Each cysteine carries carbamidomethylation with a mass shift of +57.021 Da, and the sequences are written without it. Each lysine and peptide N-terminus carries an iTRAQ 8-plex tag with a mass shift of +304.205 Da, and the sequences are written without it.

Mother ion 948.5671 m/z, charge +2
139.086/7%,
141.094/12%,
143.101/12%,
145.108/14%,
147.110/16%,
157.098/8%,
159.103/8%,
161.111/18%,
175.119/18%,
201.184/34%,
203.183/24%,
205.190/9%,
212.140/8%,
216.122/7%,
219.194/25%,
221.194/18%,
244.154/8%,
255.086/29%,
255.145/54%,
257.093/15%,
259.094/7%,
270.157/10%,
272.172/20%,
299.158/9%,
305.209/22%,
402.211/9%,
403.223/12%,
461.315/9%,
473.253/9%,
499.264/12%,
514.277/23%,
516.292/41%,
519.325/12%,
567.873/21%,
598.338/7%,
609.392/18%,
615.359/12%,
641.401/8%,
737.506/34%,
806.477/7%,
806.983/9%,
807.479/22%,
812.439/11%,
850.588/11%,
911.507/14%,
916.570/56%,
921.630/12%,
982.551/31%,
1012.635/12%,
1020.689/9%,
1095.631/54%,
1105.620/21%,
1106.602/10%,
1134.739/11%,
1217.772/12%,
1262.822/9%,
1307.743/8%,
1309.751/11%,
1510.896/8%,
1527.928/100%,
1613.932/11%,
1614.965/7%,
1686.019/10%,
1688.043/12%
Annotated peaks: 175.119 (y1), 272.172 (y2), 516.292 (y4), 615.359 (y5), 737.506 (b1), 850.588 (b2), 921.630 (b3), 1020.689 (b4), 1134.739 (b5), 567.873 (b5++), 641.401 (b6++), 255.145 (y2-NH3), 402.211 (y3-NH3), 499.264 (y4-NH3), 598.338 (y5-NH3), 812.439 (y7-CH4SO), 911.507 (y8-CH4SO), 1095.631 (y10-CH4SO), 1217.772 (b6-CH4SO), 916.570 (parent-CH4SO++), 305.209 (cleaved tag)
Potential peptides:
1) KLAVNM[Oxidation]VPFPR	0.99
Mods: oxidation on M6 | Molecular formula: C73[13C]14H146N22[15N]2O20S | Calculated monoisotopic mass: 1895.1276 Da | Matched intensity: 40% | Backbone bonds with an ion: 9 of 10 | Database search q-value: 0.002 | Neutral mass: 1895.120 Da | Order taken from the database: P8-F9

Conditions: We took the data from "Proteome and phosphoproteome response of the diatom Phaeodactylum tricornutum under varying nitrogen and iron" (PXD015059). Organism(s): Phaeodactylum tricornutum. Sample details: material: cells. The protease here was trypsin. Measurements were performed with LTQ Orbitrap Velos as the instrument.